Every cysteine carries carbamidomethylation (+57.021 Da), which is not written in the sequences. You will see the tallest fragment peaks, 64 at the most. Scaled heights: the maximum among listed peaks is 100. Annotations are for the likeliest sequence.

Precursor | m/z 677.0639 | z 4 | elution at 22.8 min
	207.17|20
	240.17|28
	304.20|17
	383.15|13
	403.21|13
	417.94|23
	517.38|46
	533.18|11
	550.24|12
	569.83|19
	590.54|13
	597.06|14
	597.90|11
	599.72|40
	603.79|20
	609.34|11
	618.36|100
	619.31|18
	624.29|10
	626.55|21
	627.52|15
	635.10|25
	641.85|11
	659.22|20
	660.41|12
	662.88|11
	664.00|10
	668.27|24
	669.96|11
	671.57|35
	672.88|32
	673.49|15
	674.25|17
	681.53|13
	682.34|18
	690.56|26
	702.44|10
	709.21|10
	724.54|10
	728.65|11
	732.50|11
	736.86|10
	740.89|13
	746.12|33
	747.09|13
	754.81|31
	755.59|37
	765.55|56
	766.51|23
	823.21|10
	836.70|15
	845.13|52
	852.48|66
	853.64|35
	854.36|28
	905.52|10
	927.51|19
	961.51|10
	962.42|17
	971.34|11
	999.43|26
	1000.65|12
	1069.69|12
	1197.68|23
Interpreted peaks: 304.20 = y2, 403.21 = y3, 517.38 = y4, 618.36 = y5, 765.55 = y6, 852.48 = y7, 999.43 = y8, 1197.68 = y10, 550.24 = b4, 626.55 = b11^2+, 690.56 = b12^2+, 754.81 = b13^2+, 927.51 = b16^2+, 1069.69 = y19-H2O^2+, 240.17 = b2-H2O, 681.53 = b12-H2O^2+, 746.12 = b13-H2O^2+, 672.88 = parent-H2O^4+, 619.31 = y5 isotope, 766.51 = y6 isotope, 853.64 = y7 isotope
Peptide call: EKYEGAEKSDNQEPTFSFTNVER
How sure: 99%
Calculated monoisotopic mass: 2704.2253 Da | Mass error: +0.5 ppm | Precursor neutral mass: 2704.226 Da | Stretches of unproven order: E1-E4, G5-N11, P14-T15, E22-R23

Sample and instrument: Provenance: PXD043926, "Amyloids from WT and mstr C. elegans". Source organism: Caenorhabditis elegans. Sample details: strain: N2; genotype: wild type; material: whole worms; time: young adult; extract: amyloid enrichment (water-recovered, NaCl-precipitated insoluble fraction). The proteins underwent trypsin digestion. Tandem mass spectra were obtained on Orbitrap Fusion Lumos by means of HCD fragmentation. The fragment scans are low resolution (about ±0.5 m/z).